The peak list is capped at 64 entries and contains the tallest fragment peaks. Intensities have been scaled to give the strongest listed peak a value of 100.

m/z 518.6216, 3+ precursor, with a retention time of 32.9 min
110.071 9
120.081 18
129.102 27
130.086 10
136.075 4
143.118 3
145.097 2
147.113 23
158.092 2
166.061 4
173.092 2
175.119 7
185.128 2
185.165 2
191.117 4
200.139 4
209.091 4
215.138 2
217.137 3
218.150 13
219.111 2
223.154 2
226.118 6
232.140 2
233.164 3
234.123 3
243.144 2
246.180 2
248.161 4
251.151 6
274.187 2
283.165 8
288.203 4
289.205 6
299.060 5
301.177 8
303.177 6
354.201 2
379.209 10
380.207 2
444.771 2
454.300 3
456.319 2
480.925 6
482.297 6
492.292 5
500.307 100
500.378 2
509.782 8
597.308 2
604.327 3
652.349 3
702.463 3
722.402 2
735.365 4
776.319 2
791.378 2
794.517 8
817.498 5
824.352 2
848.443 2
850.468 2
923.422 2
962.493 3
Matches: {"LHNKVNLMNELTK": "99%"}
Mods: none
Chemical formula: C67H116N20O20S
Calculated monoisotopic mass: 1552.8395 Da
Neutral mass: 1552.843 Da
Order not shown by the fragments: N3-V5, N9-E10
Fragment ions: 147.113 -> y1; 248.161 -> y2; 604.327 -> y5; 735.365 -> y6; 848.443 -> y7; 962.493 -> y8; 652.349 -> y11^2; 480.925 -> y12^3; 251.151 -> b2; 597.308 -> b10^2; 129.102 -> y1-H2O; 130.086 -> y1-NH3; 223.154 -> a2; 110.071 -> imm H

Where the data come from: Source organism: Maribacter sp. MAR_2009_72. The study asks how particle-associated Maribacter strains degrade laminarin without a canonical polysaccharide utilization locus. Maribacter sp. MAR_2009_72 was grown on limiting casamino acids alone or with added laminarin, glucose or galactose, in triplicate cultures, and whole-cell proteomes were compared. Sample details: strain: MAR_2009_72 (DSM 29384); material: cells; medium: HaHa_100V with 0.3 g/L casamino acids; treatment: galactose; dose: 2 g/L; time: harvest at OD600 0.25. The sample was digested using trypsin. Run on Q Exactive HF, fragmented with HCD.